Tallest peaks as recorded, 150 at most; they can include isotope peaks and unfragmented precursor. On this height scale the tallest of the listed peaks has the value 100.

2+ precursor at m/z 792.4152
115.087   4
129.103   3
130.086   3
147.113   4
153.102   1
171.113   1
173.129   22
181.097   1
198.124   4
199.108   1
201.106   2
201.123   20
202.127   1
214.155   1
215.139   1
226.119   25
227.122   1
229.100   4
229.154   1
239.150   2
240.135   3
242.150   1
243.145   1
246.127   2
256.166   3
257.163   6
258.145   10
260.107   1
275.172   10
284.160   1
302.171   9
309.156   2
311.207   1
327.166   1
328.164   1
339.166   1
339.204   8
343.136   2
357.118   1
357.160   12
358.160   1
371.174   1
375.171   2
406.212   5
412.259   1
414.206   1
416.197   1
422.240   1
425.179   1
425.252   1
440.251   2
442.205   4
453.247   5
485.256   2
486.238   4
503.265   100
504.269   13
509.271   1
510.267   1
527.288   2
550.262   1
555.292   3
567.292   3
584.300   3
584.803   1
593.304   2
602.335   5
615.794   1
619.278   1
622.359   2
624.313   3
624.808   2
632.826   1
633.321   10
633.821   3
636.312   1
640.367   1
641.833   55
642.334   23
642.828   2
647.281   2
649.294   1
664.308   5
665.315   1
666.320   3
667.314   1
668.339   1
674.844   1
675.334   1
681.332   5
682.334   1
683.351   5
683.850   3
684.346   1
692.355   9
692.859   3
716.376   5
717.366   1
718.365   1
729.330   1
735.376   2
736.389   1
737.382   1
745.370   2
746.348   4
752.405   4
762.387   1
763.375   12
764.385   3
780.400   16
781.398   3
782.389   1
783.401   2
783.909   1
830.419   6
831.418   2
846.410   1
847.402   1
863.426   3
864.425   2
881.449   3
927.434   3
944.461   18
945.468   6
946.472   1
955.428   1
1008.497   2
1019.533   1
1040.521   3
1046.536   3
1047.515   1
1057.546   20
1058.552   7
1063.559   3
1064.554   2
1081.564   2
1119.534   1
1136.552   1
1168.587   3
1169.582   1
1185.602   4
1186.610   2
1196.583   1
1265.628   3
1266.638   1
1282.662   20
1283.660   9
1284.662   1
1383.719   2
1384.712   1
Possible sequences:
  SLTPQLNNNVPMQK | almost certain, 99%
Modifications: none
Formula: C67H114N20O22S
Theoretical neutral mass: 1582.8137 Da
Intensity explained: 81%
Protein match: Cas scaffolding protein family member 4 (CASS4, Q9NQ75)
Protein positions: 289-302
Organism: Homo sapiens
Observed mass: 1582.816 Da
Order not fixed by the main ion series: S1-L2
Annotation: 147.113 [y1], 275.172 [y2], 406.212 [y3], 503.265 [y4], 602.335 [y5], 716.376 [y6], 830.419 [y7], 944.461 [y8], 1057.546 [y9], 1185.602 [y10], 593.304 [y10²⁺], 1282.662 [y11], 641.833 [y11²⁺], 692.355 [y12²⁺], 201.123 [b2], 302.171 [b3], 527.288 [b5], 640.367 [b6], 1081.564 [b10], 129.103 [y1-H2O], 130.086 [y1-NH3], 257.163 [y2-H2O], 258.145 [y2-NH3], 485.256 [y4-H2O], 486.238 [y4-NH3], 927.434 [y8-NH3], 1040.521 [y9-NH3], 1168.587 [y10-NH3], 1265.628 [y11-NH3], 633.321 [y11-NH3²⁺], 683.351 [y12-H2O²⁺], 284.160 [b3-H2O], 509.271 [b5-H2O], 622.359 [b6-H2O], 737.382 [b7-NH3], 1063.559 [b10-H2O], 173.129 [a2], 171.113 [internal TP-CO], 181.097 [internal TP-H2O], 198.124 [internal PQ-CO], 199.108 [internal TP], 201.106 [internal PM-CO], 214.155 [internal QL-CO], 215.139 [internal LT], 226.119 [internal PQ], 229.100 [internal PM], 242.150 [internal QL], 260.107 [internal MQ], 309.156 [internal TPQ-H2O], 327.166 [internal TPQ], 328.164 [internal NNV], 339.204 [internal PQL], 343.136 [internal NNN], 357.160 [internal PMQ], 440.251 [internal LTPQ], 442.205 [internal NNNV], 453.247 [internal PQLN], 567.292 [internal PQLNN], 681.332 [internal PQLNNN], 202.127 [b2 isotope], 227.122 [internal PQ isotope], 358.160 [internal PMQ isotope], 504.269 [y4 isotope], 633.821 [y11-NH3²⁺ isotope], 642.334 [y11²⁺ isotope], 682.334 [internal PQLNNN isotope], 683.850 [y12-H2O²⁺ isotope], 684.346 [y12-H2O²⁺ 2nd isotope], 692.859 [y12²⁺ isotope], 831.418 [y7 isotope], 945.468 [y8 isotope], 946.472 [y8 2nd isotope], 1058.552 [y9 isotope], 1064.554 [b10-H2O isotope], 1169.582 [y10-NH3 isotope], 1186.610 [y10 isotope], 1266.638 [y11-NH3 isotope], 1283.660 [y11 isotope], 1284.662 [y11 2nd isotope]

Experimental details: The biological material was derived from Homo sapiens. Enzyme: trypsin. How were the ions fragmented? By HCD.